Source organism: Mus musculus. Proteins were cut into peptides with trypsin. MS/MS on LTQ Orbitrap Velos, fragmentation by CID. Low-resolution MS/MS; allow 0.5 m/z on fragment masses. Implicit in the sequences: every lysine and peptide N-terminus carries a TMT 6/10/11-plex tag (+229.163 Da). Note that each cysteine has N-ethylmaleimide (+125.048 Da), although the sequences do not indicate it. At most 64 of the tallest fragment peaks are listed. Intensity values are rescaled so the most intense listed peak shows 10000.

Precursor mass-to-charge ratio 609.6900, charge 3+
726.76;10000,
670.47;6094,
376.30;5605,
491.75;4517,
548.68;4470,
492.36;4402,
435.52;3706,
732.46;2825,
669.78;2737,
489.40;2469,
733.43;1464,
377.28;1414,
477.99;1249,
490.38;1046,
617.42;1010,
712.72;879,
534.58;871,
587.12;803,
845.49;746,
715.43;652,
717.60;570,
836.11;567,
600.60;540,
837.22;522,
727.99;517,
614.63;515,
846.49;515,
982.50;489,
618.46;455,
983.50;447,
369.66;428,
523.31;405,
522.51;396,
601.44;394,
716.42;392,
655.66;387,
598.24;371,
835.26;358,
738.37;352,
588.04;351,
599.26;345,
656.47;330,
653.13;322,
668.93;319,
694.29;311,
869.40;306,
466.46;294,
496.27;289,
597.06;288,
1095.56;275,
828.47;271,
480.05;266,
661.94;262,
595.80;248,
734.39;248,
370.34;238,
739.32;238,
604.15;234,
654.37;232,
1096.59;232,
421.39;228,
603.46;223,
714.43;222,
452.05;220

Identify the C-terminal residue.
Lysine, symbol K.

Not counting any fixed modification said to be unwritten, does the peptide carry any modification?
No reportable modification.

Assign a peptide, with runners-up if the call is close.
EHLEMLIDQLK 99%

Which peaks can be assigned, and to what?
376.30: y1; 377.28: y1 M+1; 435.52: b5++; 489.40: y2; 490.38: y2 M+1; 491.75: b6++; 496.27: b2; 548.68: b7++; 617.42: y3; 618.46: y3 M+1; 669.78: b9++; 714.43: y4-H2O; 715.43: y4-NH3; 716.42: y4-NH3 M+1; 726.76: b10++; 732.46: y4; 733.43: y4 M+1; 738.37: b4; 845.49: y5; 846.49: y5 M+1; 869.40: b5; 982.50: b6; 1095.56: b7; 1096.59: b7 M+1

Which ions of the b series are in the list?
b2, b4, b5, b6, b7, b9 and b10.

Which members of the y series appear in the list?
y1, y2, y3, y4 and y5.

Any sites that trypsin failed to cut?
None present.